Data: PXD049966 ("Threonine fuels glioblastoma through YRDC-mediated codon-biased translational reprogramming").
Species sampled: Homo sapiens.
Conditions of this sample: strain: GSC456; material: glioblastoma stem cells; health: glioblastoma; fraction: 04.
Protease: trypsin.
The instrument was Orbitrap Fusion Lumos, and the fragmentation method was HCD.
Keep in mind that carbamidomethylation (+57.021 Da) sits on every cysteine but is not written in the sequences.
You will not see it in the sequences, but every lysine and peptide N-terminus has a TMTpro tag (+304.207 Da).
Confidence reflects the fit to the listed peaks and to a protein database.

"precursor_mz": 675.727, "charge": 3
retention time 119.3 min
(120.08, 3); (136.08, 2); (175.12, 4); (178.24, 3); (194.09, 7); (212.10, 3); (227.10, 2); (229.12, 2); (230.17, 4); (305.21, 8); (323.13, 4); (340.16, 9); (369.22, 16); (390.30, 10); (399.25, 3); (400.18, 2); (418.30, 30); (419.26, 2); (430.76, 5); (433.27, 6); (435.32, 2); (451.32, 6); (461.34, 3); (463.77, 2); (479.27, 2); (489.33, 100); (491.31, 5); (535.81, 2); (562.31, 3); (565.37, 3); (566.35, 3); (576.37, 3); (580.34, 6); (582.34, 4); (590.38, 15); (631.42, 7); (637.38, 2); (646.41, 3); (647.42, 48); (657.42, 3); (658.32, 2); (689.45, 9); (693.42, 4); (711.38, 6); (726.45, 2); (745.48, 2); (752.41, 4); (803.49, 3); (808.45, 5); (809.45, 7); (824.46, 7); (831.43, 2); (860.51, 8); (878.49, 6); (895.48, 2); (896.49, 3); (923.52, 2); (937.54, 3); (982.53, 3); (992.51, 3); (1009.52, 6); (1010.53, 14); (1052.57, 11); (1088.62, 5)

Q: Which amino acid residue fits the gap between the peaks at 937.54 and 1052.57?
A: Gap: 115.03 | Match: aspartate (D) | Residue mass: 115.03

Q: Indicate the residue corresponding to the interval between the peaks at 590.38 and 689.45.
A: Delta = 99.07; match: valine (V) (residue mass 99.07).

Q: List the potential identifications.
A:
- SVVVNGIDLLENVPPR [0.99]

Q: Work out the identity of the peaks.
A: 175.12 y1 | 369.22 y3 | 582.34 y5 | 711.38 y6 | 824.46 y7 | 937.54 y8 | 1052.57 y9 | 491.31 b2 | 590.38 b3 | 689.45 b4 | 803.49 b5 | 860.51 b6 | 1088.62 b8 | 400.18 int(NGID) | 305.21 cleaved tag